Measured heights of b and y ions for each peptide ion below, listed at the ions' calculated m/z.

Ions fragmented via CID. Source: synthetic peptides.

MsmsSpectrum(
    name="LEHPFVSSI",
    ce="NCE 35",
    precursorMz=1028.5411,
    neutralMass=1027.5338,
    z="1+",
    msms=[(380.193, 18, "b(3)"), (405.234, 2, "y(4)"), (477.246, 2, "b(4)"), (552.303, 5, "y(5)"), (624.314, 27, "b(5)"), (649.356, 98, "y(6)"), (723.382, 100, "b(6)"), (786.414, 41, "y(7)"), (810.414, 33, "b(7)"), (897.446, 29, "b(8)"), (915.457, 8, "y(8)")]
)

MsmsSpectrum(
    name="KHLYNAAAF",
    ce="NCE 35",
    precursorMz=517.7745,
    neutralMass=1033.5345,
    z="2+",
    msms=[(166.086, 16, "y(1)"), (237.123, 18, "y(2)"), (266.161, 3, "b(2)"), (308.160, 2, "y(3)"), (364.198, 3, "b(6)++"), (379.245, 14, "b(3)"), (399.716, 24, "b(7)++"), (435.235, 100, "b(8)++"), (493.241, 3, "y(5)"), (542.309, 8, "b(4)"), (656.352, 15, "b(5)"), (727.389, 9, "b(6)"), (769.388, 4, "y(7)"), (798.426, 45, "b(7)"), (869.463, 44, "b(8)")]
)

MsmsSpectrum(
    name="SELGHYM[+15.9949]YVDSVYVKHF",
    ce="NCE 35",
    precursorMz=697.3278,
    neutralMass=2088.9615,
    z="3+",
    msms=[(217.082, 12, "b(2)"), (303.145, 79, "y(2)"), (330.166, 6, "b(3)"), (347.190, 27, "y(5)++"), (387.187, 3, "b(4)"), (396.724, 12, "y(6)++"), (417.676, 7, "b(7)++"), (431.240, 28, "y(3)"), (440.240, 30, "y(7)++"), (497.753, 28, "y(8)++"), (499.208, 25, "b(8)++"), (524.246, 12, "b(5)"), (530.309, 37, "y(4)"), (547.287, 13, "y(9)++"), (548.742, 15, "b(9)++"), (606.255, 43, "b(10)++"), (628.819, 7, "y(10)++"), (649.772, 52, "b(11)++"), (687.310, 6, "b(6)"), (780.837, 18, "b(13)++"), (783.869, 18, "y(12)++"), (792.440, 24, "y(6)"), (830.372, 9, "b(14)++"), (834.345, 36, "b(7)"), (852.398, 43, "y(13)++"), (879.472, 34, "y(7)"), (880.909, 69, "y(14)++"), (894.419, 4, "b(15)++"), (937.451, 100, "y(15)++"), (962.949, 16, "b(16)++"), (994.499, 79, "y(8)"), (997.408, 49, "b(8)"), (1001.972, 6, "y(16)++"), (1093.568, 7, "y(9)"), (1096.477, 24, "b(9)"), (1211.504, 27, "b(10)"), (1256.631, 3, "y(10)"), (1298.536, 10, "b(11)"), (1397.604, 7, "b(12)"), (1659.736, 1, "b(14)")]
)

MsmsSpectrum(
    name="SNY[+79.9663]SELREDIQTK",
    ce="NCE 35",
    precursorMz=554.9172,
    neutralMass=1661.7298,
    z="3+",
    msms=[(202.082, 10, "b(2)"), (248.160, 4, "y(2)"), (376.219, 5, "y(3)"), (445.112, 28, "b(3)"), (465.689, 4, "b(7)++"), (489.303, 19, "y(4)"), (501.783, 55, "y(8)++"), (530.211, 4, "b(8)++"), (532.144, 8, "b(4)"), (566.304, 14, "y(9)++"), (587.724, 6, "b(9)++"), (604.330, 3, "y(5)"), (609.820, 57, "y(10)++"), (644.266, 5, "b(10)++"), (661.187, 8, "b(5)"), (708.296, 2, "b(11)++"), (731.335, 100, "y(11)++"), (733.373, 9, "y(6)"), (758.819, 3, "b(12)++"), (774.271, 2, "b(6)"), (788.356, 23, "y(12)++")]
)

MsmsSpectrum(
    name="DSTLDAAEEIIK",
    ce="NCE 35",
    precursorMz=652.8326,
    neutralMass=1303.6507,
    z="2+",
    msms=[(260.197, 9, "y(2)"), (304.114, 8, "b(3)"), (373.281, 8, "y(3)"), (417.198, 11, "b(4)"), (501.279, 1, "y(9)++"), (502.324, 21, "y(4)"), (532.225, 16, "b(5)"), (551.803, 21, "y(10)++"), (595.319, 2, "y(11)++"), (603.262, 19, "b(6)"), (631.366, 32, "y(5)"), (674.299, 17, "b(7)"), (702.403, 40, "y(6)"), (773.440, 32, "y(7)"), (803.342, 11, "b(8)"), (888.467, 100, "y(8)"), (932.384, 6, "b(9)"), (1001.551, 21, "y(9)"), (1045.468, 15, "b(10)"), (1102.599, 8, "y(10)"), (1158.552, 24, "b(11)")]
)

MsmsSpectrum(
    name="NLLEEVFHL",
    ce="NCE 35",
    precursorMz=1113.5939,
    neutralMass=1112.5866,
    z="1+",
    msms=[(341.218, 1, "b(3)"), (416.229, 5, "y(3)"), (470.261, 2, "b(4)"), (515.298, 5, "y(4)"), (599.304, 6, "b(5)"), (644.340, 4, "y(5)"), (698.372, 11, "b(6)"), (773.383, 4, "y(6)"), (845.440, 7, "b(7)"), (886.467, 4, "y(7)"), (982.499, 100, "b(8)"), (999.551, 5, "y(8)")]
)

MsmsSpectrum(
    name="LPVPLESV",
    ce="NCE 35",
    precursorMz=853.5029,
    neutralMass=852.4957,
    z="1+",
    msms=[(310.213, 1, "b(3)"), (334.161, 3, "y(3)"), (407.265, 2, "b(4)"), (520.349, 4, "b(5)"), (544.298, 100, "y(5)"), (643.366, 7, "y(6)"), (649.392, 17, "b(6)"), (736.424, 10, "b(7)"), (740.419, 4, "y(7)")]
)

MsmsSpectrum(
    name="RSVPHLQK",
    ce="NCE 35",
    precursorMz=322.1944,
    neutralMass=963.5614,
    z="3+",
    msms=[(147.113, 21, "y(1)"), (220.634, 6, "b(4)++"), (244.140, 29, "b(2)"), (263.161, 6, "y(4)++"), (275.171, 68, "y(2)"), (289.164, 100, "b(5)++"), (311.687, 29, "y(5)++"), (343.209, 71, "b(3)"), (345.706, 35, "b(6)++"), (388.255, 71, "y(3)"), (409.735, 65, "b(7)++"), (440.262, 38, "b(4)"), (525.314, 24, "y(4)"), (577.320, 15, "b(5)"), (690.405, 3, "b(6)")]
)

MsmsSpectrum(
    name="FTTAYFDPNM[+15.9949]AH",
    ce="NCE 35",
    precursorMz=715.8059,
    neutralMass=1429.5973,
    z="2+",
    msms=[(249.123, 3, "b(2)"), (350.171, 2, "b(3)"), (374.149, 2, "y(3)"), (421.208, 9, "b(4)"), (424.174, 1, "y(7)++"), (488.192, 3, "y(4)"), (505.705, 11, "y(8)++"), (541.224, 3, "y(9)++"), (584.271, 26, "b(5)"), (585.245, 70, "y(5)"), (591.748, 18, "y(10)++"), (642.272, 6, "y(11)++"), (700.272, 59, "y(6)"), (731.340, 7, "b(6)"), (846.367, 31, "b(7)"), (847.340, 100, "y(7)"), (1010.404, 57, "y(8)"), (1081.441, 13, "y(9)"), (1182.488, 10, "y(10)"), (1204.498, 2, "b(10)"), (1275.535, 7, "b(11)")]
)

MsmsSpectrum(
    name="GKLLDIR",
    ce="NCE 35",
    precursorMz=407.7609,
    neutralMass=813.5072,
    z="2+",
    msms=[(175.119, 1, "y(1)"), (186.124, 16, "b(2)"), (288.203, 100, "y(2)"), (299.208, 7, "b(3)"), (315.203, 5, "y(5)++"), (379.250, 2, "y(6)++"), (403.230, 2, "y(3)"), (516.314, 18, "y(4)"), (527.319, 64, "b(5)"), (629.398, 43, "y(5)"), (640.403, 1, "b(6)")]
)